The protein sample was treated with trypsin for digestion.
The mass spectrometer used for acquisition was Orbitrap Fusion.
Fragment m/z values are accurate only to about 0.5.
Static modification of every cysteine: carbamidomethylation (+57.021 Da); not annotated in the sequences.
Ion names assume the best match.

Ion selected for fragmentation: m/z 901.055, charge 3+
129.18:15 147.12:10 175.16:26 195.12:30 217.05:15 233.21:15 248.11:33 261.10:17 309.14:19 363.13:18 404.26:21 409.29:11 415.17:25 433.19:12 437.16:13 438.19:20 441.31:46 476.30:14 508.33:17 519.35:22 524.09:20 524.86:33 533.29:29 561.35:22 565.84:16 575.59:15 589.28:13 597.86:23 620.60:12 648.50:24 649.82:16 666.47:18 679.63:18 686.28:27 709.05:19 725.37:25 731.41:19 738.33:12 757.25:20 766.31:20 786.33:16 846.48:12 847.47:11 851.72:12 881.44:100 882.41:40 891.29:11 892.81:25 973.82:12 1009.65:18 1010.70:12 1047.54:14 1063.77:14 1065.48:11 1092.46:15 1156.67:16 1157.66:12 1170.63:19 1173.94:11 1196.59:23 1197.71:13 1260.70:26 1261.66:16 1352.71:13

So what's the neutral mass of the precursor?
Mass (neutral) 2700.143 Da, computed as (m/z − 1.00728) × 3.

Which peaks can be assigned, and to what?
175.16 is y1 | 195.12 is b2 | 248.11 is b5++ | 309.14 is b3 | 363.13 is b7++ | 404.26 is y3 | 438.19 is b4 | 519.35 is y4 | 709.05 is y11++ | 725.37 is b7 | 731.41 is y6 | 846.48 is y7 | 891.29 is b9-H2O | 1009.65 is y8 | 1010.70 is y8 iso1 | 1156.67 is y9 | 1157.66 is y9 iso1

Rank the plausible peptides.
GHNEGDDPSM[+15.9949]TQPYM[+15.9949]YDVIDTKR (confidence 99%)

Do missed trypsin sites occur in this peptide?
Yes, 1; the enzyme did not cut after K22.